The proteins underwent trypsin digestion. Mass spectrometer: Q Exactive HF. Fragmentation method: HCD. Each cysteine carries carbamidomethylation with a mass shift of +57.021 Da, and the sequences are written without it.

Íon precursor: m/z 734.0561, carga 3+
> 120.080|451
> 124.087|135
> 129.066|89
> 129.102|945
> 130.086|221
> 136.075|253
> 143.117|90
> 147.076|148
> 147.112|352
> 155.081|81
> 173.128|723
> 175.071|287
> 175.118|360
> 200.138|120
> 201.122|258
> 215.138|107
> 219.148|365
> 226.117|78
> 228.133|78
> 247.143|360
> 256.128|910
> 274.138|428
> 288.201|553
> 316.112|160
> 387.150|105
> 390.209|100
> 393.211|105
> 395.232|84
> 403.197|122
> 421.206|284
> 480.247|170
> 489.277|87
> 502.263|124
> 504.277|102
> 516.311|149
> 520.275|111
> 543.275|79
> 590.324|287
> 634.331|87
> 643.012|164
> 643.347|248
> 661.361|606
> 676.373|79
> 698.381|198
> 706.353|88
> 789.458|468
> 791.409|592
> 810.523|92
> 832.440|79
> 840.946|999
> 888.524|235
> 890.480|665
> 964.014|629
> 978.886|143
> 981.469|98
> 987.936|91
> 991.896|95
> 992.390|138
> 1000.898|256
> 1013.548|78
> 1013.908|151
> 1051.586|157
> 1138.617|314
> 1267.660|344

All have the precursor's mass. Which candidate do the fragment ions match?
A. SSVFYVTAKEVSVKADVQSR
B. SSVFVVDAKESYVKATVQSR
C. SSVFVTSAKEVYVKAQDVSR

Answer: B
Count of matched b and y ions: 9 for A, 22 for B and 9 for C.

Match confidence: 0.99
Assignments: 120.080 imm F, 136.075 imm Y, 147.076 a2, 173.128 internal-TV-CO, 175.071 b2, 175.118 y1, 200.138 internal-AK, 201.122 internal-TV, 219.148 internal-VF-CO, 228.133 internal-VQ, 247.143 internal-VF, 256.128 b3-H2O, 274.138 b3, 390.209 y3, 393.211 a4, 395.232 y7 2+, 403.197 b4-H2O, 421.206 b4, 489.277 y4, 502.263 b5-H2O, 520.275 b5, 590.324 y5, 634.331 y11 2+, 643.012 y17 3+, 643.347 y6-H2O, 661.361 y6, 698.381 y12 2+, 706.353 b13 2+, 789.458 y7, 791.409 y14 2+, 832.440 y15-NH3 2+, 840.946 y15 2+, 888.524 y8, 890.480 y16 2+, 964.014 y17 2+, 1051.586 y9, 1138.617 y10, 1267.660 y11